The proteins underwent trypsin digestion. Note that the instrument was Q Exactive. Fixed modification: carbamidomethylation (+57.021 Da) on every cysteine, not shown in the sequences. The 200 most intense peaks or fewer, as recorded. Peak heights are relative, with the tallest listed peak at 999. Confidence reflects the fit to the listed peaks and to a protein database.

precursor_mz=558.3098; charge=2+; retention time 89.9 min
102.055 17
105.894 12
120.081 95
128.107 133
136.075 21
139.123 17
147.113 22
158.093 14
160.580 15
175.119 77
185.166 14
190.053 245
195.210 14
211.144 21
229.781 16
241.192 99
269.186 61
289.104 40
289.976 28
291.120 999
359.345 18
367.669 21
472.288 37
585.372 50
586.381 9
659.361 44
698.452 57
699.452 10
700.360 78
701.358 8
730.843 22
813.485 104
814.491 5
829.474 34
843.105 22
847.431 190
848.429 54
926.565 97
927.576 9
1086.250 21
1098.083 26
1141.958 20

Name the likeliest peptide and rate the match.
(ac)-M(ox)IDILSLPR
Confidence in the match: 99%

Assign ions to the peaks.
- b1+, 190.053
- y7+, 813.485
- y8+, 926.565
- y1+, 175.119
- y6+, 698.452
- y5+, 585.372
- y4+, 472.288
- y1-NH3+, 158.093
- y6+ 13C, 699.452
- y5+ 13C, 586.381
- y8+ 13C, 927.576
- y7+ 13C, 814.491

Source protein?
GH27858p (Dmel\CG3345, Q9VPM3), residues 1 to 9.

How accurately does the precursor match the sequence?
With a calculated m/z of 558.3101, the error comes to -0.5 ppm.

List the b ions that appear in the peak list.
b1.